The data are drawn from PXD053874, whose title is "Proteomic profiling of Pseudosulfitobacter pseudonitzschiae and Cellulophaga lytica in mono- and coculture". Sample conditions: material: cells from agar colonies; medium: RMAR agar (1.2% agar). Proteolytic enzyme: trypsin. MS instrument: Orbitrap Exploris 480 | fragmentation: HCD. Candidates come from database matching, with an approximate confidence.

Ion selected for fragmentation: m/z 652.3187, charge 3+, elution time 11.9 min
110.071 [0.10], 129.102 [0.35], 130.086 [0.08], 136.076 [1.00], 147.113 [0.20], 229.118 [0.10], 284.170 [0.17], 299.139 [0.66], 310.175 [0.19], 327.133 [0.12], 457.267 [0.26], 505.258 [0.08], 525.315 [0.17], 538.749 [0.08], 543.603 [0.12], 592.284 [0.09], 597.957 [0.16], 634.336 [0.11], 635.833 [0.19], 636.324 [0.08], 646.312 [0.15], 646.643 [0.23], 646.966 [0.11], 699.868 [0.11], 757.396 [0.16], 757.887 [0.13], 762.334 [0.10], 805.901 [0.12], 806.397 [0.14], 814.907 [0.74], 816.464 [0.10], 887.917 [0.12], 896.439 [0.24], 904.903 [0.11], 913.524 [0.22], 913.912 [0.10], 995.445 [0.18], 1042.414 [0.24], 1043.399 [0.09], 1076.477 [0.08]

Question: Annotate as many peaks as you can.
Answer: y1 +K 147.113; y2 +H 284.170; y4 +IQ 525.315; y6 +YK 816.464; y7 +P 913.524; y7++ 457.267; y11++ 635.833; y13++ +DK 757.396; y14++ +D 814.907; y14+++ 543.603; y15++ +Y 896.439; y15+++ 597.957; b2 +YY 327.133; b9 1042.414; b15++ 904.903; y1-H2O 129.102; y1-NH3 130.086; y14-H2O++ 805.901; y14-NH3++ 806.397; y15-NH3++ 887.917; a2 299.139; precursor-H2O+++ 646.312; precursor-NH3+++ 646.643; Imm-H 110.071; Imm-Y 136.076

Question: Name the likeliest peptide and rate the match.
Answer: {"YYDDKGEGNPYKIQHK": 0.99}